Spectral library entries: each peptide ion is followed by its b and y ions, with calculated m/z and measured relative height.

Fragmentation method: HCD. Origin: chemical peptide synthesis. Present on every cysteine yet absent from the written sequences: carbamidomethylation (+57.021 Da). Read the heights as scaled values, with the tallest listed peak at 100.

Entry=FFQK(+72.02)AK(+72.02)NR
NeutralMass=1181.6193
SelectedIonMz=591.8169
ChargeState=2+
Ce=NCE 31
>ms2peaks
[175.119]=29 (y1)
[280.661]=2 (y4++)
[289.162]=21 (y2)
[295.144]=27 (b2)
[380.719]=3 (y5++)
[423.203]=16 (b3)
[444.749]=11 (y6++)
[489.278]=39 (y3)
[518.283]=8 (y7++)
[560.315]=98 (y4)
[623.319]=11 (b4)
[694.356]=3 (b5)
[760.431]=96 (y5)
[888.490]=100 (y6)
[894.472]=1 (b6)
[1035.558]=13 (y7)
END

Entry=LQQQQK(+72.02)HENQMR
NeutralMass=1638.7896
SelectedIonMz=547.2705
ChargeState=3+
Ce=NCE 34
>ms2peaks
[175.119]=45 (y1)
[242.150]=74 (b2)
[306.159]=12 (y2)
[370.208]=13 (b3)
[407.685]=30 (y6++)
[434.218]=14 (y3)
[507.743]=31 (y7++)
[548.261]=49 (y4)
[571.772]=14 (y8++)
[626.326]=9 (b5)
[635.802]=11 (y9++)
[677.304]=68 (y5)
[699.831]=18 (y10++)
[814.362]=100 (y6)
[1014.479]=39 (y7)
[1142.537]=33 (y8)
END

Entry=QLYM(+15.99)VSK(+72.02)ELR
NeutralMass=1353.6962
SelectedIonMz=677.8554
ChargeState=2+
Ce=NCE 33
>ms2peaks
[175.119]=52 (y1)
[242.150]=23 (b2)
[288.203]=26 (y2)
[405.213]=10 (b3)
[417.246]=10 (y3)
[475.752]=4 (y7++)
[552.249]=2 (b4)
[557.284]=7 (y8++)
[617.362]=21 (y4)
[704.394]=100 (y5)
[803.462]=83 (y6)
[950.498]=31 (y7)
[1113.561]=38 (y8)
[1226.645]=5 (y9)
END

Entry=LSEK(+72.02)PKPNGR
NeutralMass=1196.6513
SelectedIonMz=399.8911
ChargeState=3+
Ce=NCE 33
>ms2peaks
[175.119]=12 (y1)
[201.123]=6 (b2)
[334.696]=9 (y6++)
[346.183]=3 (y3)
[434.754]=16 (y7++)
[443.236]=50 (y4)
[542.791]=16 (y9++)
[571.331]=7 (y5)
[668.384]=100 (y6)
[868.500]=8 (y7)
END

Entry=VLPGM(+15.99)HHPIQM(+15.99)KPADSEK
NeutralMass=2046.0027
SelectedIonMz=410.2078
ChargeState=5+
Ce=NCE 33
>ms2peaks
[147.113]=27 (y1)
[213.160]=23 (b2)
[323.656]=23 (y6++)
[363.187]=30 (y3)
[478.214]=17 (y4)
[549.251]=29 (y5)
[646.304]=100 (y6)
END

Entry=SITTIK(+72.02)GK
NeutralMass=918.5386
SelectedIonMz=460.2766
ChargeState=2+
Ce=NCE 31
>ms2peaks
[147.113]=46 (y1)
[201.123]=52 (b2)
[204.134]=14 (y2)
[302.171]=22 (b3)
[360.219]=4 (y6++)
[403.219]=18 (b4)
[404.250]=28 (y3)
[516.303]=9 (b5)
[517.334]=11 (y4)
[618.382]=18 (y5)
[719.430]=100 (y6)
END

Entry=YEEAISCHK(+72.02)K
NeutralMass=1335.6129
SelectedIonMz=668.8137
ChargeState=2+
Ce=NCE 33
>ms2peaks
[147.113]=19 (y1)
[293.113]=100 (b2)
[347.229]=32 (y2)
[422.156]=45 (b3)
[484.288]=30 (y3)
[493.193]=37 (b4)
END

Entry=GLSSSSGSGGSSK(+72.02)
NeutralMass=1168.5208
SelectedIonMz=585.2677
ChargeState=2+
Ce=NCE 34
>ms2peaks
[171.113]=7 (b2)
[219.134]=100 (y1)
[258.145]=4 (b3)
[306.166]=76 (y2)
[345.177]=1 (b4)
[393.198]=25 (y3)
[432.209]=2 (b5)
END

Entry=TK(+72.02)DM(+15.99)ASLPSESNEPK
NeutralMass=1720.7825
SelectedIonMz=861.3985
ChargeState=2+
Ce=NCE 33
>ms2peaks
[147.113]=16 (y1)
[244.166]=21 (y2)
[302.171]=22 (b2)
[373.208]=5 (y3)
[417.198]=18 (b3)
[487.251]=11 (y4)
[564.233]=5 (b4)
[574.283]=10 (y5)
[635.271]=5 (b5)
[887.411]=100 (y8)
[1000.495]=19 (y9)
[1087.527]=27 (y10)
[1158.564]=17 (y11)
[1305.599]=5 (y12)
[1420.626]=17 (y13)
END

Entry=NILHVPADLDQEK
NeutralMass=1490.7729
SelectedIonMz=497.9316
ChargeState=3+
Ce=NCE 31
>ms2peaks
[147.113]=69 (y1)
[228.134]=33 (b2)
[239.642]=3 (b4++)
[276.155]=28 (y2)
[289.176]=1 (b5++)
[316.666]=13 (y5++)
[337.703]=2 (b6++)
[341.218]=5 (b3)
[404.214]=19 (y3)
[430.735]=13 (b8++)
[458.225]=35 (y8++)
[478.277]=24 (b4)
[487.277]=3 (b9++)
[507.759]=2 (y9++)
[519.241]=80 (y4)
[577.346]=26 (b5)
[632.325]=46 (y5)
[632.830]=16 (y11++)
[674.398]=1 (b6)
[745.436]=6 (b7)
[747.352]=66 (y6)
[818.389]=25 (y7)
[915.442]=100 (y8)
[973.547]=1 (b9)
[1014.510]=28 (y9)
END

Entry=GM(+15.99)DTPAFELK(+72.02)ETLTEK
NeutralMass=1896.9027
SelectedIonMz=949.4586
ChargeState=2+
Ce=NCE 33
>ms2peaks
[147.113]=17 (y1)
[205.064]=48 (b2)
[276.155]=13 (y2)
[320.091]=31 (b3)
[377.203]=30 (y3)
[421.139]=45 (b4)
[490.287]=10 (y4)
[589.229]=5 (b6)
[591.335]=28 (y5)
[720.377]=34 (y6)
[739.393]=24 (y12++)
[920.494]=38 (y7)
[1033.578]=38 (y8)
[1162.620]=41 (y9)
[1309.689]=38 (y10)
[1380.726]=18 (y11)
[1477.778]=100 (y12)
[1693.853]=9 (y14)
END

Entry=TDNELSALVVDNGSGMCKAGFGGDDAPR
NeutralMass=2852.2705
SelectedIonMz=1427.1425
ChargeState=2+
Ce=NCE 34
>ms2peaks
[175.119]=20 (y1)
[272.172]=49 (y2)
[343.209]=100 (y3)
[458.236]=52 (y4)
[573.251]=6 (b5)
[573.263]=6 (y5)
[630.284]=39 (y6)
[1525.652]=16 (y15)
END